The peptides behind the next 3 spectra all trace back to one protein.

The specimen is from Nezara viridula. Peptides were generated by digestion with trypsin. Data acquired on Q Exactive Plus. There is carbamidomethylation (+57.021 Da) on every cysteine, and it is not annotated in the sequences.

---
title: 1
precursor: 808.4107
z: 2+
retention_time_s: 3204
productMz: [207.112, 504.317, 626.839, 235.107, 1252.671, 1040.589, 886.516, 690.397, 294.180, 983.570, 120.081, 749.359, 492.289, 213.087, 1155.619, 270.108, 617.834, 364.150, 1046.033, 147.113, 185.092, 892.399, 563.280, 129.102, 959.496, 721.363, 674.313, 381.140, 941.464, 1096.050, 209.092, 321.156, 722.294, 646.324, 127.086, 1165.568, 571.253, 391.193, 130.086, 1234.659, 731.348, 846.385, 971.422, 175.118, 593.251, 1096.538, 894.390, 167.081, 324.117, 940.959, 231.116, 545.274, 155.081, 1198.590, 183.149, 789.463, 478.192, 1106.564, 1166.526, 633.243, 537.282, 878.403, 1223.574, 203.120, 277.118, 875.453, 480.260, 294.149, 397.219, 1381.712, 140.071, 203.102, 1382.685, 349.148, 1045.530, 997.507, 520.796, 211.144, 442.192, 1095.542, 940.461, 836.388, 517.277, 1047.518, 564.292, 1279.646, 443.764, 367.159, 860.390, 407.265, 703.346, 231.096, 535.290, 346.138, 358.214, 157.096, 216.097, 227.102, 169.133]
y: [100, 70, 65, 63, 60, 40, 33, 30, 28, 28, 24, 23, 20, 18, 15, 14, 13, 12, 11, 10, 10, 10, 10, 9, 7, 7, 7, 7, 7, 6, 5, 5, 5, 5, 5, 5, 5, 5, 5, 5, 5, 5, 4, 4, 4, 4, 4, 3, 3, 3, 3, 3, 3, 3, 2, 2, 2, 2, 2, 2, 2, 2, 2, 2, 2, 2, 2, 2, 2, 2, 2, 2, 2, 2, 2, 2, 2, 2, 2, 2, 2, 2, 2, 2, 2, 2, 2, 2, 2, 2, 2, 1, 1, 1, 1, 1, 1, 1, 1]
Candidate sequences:
1. SFEPDGPPVWPIFK	very high
Marked peaks:
120.08  immonium F
127.09  int GP-CO
129.10  y1-H2O
130.09  y1-NH3
147.11  y1
155.08  int GP
183.15  int PI-CO
185.09  int PD-CO
207.11  a2
209.09  int EP-H2O
211.14  int PI
213.09  int PD
227.10  int EP
235.11  b2
270.11  int PDG
277.12  int FE
294.18  y2
346.14  b3-H2O
358.21  int PIF
364.15  b3
367.16  int PDGP
407.27  y3
443.76  y7++
480.26  int PPVW
492.29  y8++
504.32  y4
520.80  y9++
563.28  int PDGPPV
617.83  y11-H2O++
626.84  y11++
690.40  y5
789.46  y6
886.52  y7
983.57  y8
1040.59  y9
1155.62  y10
1234.66  y11-H2O
1252.67  y11
1381.71  y12

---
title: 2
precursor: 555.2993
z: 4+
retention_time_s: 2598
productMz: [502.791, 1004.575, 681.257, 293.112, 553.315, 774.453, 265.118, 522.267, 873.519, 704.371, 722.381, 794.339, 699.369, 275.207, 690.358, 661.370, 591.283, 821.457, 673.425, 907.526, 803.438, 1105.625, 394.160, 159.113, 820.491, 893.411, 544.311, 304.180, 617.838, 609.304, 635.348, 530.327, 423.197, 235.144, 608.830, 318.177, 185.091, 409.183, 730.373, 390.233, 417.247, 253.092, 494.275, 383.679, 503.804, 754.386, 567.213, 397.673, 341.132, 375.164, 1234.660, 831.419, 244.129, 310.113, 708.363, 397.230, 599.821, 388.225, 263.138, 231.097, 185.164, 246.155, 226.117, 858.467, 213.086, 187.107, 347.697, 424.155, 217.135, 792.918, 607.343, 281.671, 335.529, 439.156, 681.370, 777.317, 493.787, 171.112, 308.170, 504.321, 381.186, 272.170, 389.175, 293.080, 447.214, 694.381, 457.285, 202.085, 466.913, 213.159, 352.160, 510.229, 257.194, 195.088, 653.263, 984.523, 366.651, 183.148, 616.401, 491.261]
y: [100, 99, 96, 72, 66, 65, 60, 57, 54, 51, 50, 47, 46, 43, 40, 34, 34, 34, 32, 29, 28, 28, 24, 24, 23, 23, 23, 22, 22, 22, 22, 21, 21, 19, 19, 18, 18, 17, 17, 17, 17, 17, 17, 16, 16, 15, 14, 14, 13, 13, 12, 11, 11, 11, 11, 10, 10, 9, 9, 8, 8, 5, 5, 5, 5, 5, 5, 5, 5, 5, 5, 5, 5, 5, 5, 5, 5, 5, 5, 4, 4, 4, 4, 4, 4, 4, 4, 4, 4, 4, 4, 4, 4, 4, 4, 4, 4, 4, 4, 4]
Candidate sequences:
1. IGHDVLSVYETPSFGLLDKK	very high
Marked peaks:
171.11  b2
185.09  int PS
185.16  int VL-CO
187.11  y3-NH3++
195.09  int GH
213.09  int ET-H2O
213.16  int VL
231.10  int ET
235.14  int VY-CO
244.13  int DK
253.09  int HD
257.19  y2-H2O
263.14  int VY
265.12  int YE-CO
275.21  y2
293.11  int YE
308.17  b3
310.11  int GHD
318.18  b6++
335.53  y9+++
352.16  int HDV
390.23  y3
394.16  int YET
409.18  int GHDV
423.20  b4
493.79  y9-H2O++
494.28  y9-NH3++
502.79  y9++
522.27  b5
544.31  y10-H2O++
553.32  y10++
608.83  y11-H2O++
616.40  y5
617.84  y11++
635.35  b6
673.43  y6
690.36  y12-H2O++
699.37  y12++
704.37  b7-H2O
722.38  b7
803.44  b8-H2O
820.49  y7
821.46  b8
907.53  y8
984.52  b9
1004.58  y9
1105.63  y10
1234.66  y11

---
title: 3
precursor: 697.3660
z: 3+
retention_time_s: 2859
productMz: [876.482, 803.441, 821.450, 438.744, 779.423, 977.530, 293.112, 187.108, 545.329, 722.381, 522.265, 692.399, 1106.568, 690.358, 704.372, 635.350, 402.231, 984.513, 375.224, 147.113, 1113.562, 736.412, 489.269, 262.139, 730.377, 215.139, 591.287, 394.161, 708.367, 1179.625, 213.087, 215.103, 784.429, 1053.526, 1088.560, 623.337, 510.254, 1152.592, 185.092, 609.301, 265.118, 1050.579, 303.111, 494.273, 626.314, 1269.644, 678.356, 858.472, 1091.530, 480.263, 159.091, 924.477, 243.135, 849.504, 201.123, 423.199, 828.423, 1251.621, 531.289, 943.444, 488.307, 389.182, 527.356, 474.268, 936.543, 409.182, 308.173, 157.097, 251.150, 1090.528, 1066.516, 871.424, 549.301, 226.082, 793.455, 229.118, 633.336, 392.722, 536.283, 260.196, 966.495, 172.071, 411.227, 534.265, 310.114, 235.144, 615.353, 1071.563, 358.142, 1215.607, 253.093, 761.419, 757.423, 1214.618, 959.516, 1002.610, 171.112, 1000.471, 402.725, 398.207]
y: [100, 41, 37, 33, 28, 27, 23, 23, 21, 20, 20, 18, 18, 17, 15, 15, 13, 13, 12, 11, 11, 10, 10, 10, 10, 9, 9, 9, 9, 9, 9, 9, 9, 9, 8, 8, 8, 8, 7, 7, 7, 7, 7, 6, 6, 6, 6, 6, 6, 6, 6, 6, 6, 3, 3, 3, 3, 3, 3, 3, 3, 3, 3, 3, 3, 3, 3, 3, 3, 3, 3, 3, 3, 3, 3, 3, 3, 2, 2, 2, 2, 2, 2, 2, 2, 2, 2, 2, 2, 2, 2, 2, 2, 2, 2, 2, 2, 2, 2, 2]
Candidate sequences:
1. IGHDVLSVYETPSFGLLDK	very high
Marked peaks:
147.11  y1
157.10  int PS-CO
171.11  b2
185.09  int PS
187.11  int SV
201.12  int LS
215.10  int DV
229.12  int LD
253.09  int HD
262.14  y2
265.12  int YE-CO
293.11  int YE
308.17  b3
310.11  int GHD
375.22  y3
389.18  int PSFG
394.16  int YET
409.18  int GHDV
411.23  b8++
423.20  b4
438.74  y8++
480.26  y9-H2O++
488.31  y4
489.27  y9++
494.27  a5
522.27  b5
545.33  y5
615.35  int PSFGLL
626.31  y11-H2O++
635.35  b6
692.40  y6
704.37  b7-H2O
722.38  b7
761.42  y7-H2O
779.42  y7
793.46  a8
803.44  b8-H2O
821.45  b8
858.47  y8-H2O
876.48  y8
959.52  y9-H2O
966.50  b9-H2O
977.53  y9
984.51  b9
1088.56  y10-H2O
1106.57  y10
1113.56  b10
1214.62  b11
1251.62  y11-H2O
1269.64  y11

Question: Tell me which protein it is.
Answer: Eukaryotic translation initiation factor 3 subunit B (NEZAVI_LOCUS9808, A0A9P0MS38).

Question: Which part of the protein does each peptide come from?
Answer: SFEPDGPPVWPIFK (296-309), IGHDVLSVYETPSFGLLDK (320-338), IGHDVLSVYETPSFGLLDKK (320-339).

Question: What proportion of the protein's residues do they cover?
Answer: The sequence coverage is 34 of 697 residues, equal to 5%.